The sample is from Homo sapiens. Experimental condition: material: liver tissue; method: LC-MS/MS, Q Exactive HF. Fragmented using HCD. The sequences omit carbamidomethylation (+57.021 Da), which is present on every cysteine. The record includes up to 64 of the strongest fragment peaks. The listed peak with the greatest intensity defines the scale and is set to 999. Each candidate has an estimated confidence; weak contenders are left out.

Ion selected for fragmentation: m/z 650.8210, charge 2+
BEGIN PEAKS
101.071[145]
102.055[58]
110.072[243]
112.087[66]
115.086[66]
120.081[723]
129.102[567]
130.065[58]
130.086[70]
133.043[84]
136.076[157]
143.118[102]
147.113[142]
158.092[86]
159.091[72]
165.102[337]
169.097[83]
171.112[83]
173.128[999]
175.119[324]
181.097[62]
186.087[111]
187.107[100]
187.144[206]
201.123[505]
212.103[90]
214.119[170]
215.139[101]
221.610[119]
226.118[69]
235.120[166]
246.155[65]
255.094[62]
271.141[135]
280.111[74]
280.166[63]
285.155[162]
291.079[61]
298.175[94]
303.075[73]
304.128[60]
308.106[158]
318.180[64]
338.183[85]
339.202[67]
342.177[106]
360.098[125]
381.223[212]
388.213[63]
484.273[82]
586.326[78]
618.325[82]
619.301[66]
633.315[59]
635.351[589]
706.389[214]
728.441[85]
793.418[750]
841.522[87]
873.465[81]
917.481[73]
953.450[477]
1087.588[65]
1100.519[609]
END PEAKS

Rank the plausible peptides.
TVFCSAPTVYR
Certainty: confident, 99%

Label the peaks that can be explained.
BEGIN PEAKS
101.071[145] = n/a
102.055[58] = n/a
110.072[243] = n/a
112.087[66] = imm R-NH3
115.086[66] = n/a
120.081[723] = imm F
129.102[567] = n/a
130.065[58] = n/a
130.086[70] = n/a
133.043[84] = imm C(cam)
136.076[157] = imm Y
143.118[102] = n/a
147.113[142] = n/a
158.092[86] = y(1)-NH3
159.091[72] = n/a
165.102[337] = n/a
169.097[83] = AP internal
171.112[83] = n/a
173.128[999] = a(2)
175.119[324] = y(1)
181.097[62] = n/a
186.087[111] = n/a
187.107[100] = n/a
187.144[206] = n/a
201.123[505] = b(2)
212.103[90] = n/a
214.119[170] = n/a
215.139[101] = n/a
221.610[119] = n/a
226.118[69] = n/a
235.120[166] = n/a
246.155[65] = n/a
255.094[62] = n/a
271.141[135] = n/a
280.111[74] = FC-CO internal
280.166[63] = PTV-H2O internal
285.155[162] = n/a
291.079[61] = n/a
298.175[94] = PTV internal
303.075[73] = n/a
304.128[60] = n/a
308.106[158] = FC internal
318.180[64] = y(5)^2
338.183[85] = y(2)
339.202[67] = n/a
342.177[106] = n/a
360.098[125] = n/a
381.223[212] = n/a
388.213[63] = y(7)-H2O^2
484.273[82] = n/a
586.326[78] = n/a
618.325[82] = y(5)-NH3
619.301[66] = n/a
633.315[59] = n/a
635.351[589] = y(5)
706.389[214] = y(6)
728.441[85] = n/a
793.418[750] = y(7)
841.522[87] = n/a
873.465[81] = n/a
917.481[73] = n/a
953.450[477] = y(8)
1087.588[65] = n/a
1100.519[609] = y(9)
END PEAKS

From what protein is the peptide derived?
Acyl-coenzyme A synthetase ACSM3, mitochondrial (ACSM3, Q53FZ2), residues 321 to 331.

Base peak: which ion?
m/z: 173.128 | Ion: a(2) | Description: the first 2 residues (TV), charge 1+, minus CO

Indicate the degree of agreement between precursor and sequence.
The computed m/z is 650.8214; the error is therefore -0.5 ppm.